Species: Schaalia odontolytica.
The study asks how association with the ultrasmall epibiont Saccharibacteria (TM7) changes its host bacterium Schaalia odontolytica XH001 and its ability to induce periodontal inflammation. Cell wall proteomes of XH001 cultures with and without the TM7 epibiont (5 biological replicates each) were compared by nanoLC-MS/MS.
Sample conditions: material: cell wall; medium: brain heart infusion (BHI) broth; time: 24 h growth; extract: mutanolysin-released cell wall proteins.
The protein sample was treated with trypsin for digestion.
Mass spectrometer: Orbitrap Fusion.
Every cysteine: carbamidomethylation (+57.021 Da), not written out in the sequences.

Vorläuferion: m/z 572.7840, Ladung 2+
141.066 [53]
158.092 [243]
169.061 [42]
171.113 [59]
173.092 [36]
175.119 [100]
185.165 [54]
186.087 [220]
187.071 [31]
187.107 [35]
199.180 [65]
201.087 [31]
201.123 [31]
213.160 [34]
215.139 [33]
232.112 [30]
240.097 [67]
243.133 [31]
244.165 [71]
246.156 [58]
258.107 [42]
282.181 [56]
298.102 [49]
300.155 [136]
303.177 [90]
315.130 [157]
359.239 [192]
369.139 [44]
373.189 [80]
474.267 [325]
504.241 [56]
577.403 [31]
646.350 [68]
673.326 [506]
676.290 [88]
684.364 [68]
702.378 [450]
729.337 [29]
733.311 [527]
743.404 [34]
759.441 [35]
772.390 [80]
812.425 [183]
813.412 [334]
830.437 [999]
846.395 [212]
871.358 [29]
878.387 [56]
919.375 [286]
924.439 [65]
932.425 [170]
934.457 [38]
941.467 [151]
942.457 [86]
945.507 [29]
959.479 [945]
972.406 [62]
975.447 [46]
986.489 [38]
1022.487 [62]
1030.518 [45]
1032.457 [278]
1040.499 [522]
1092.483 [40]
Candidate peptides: {"NAEQEVDLAR": "99%"}
Modifications: none; Precursor mass error: +1.2 ppm; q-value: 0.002; Peptide ends: one end was not made by the enzyme; Stretches of unproven order: E5-V6
Fragment ions: 158.092 a2, 169.061 b2-NH3, 173.092 internal-AE-CO, 175.119 y1, 186.087 b2, 201.087 internal-AE, 240.097 internal-EQ-H2O, 246.156 y2, 258.107 internal-EQ, 298.102 b3-NH3, 300.155 internal-DLA, 315.130 b3, 359.239 y3, 474.267 y4, 684.364 y6-H2O, 702.378 y6, 812.425 y7-H2O, 813.412 y7-NH3, 830.437 y7, 941.467 y8-H2O, 942.457 y8-NH3, 959.479 y8, 1030.518 y9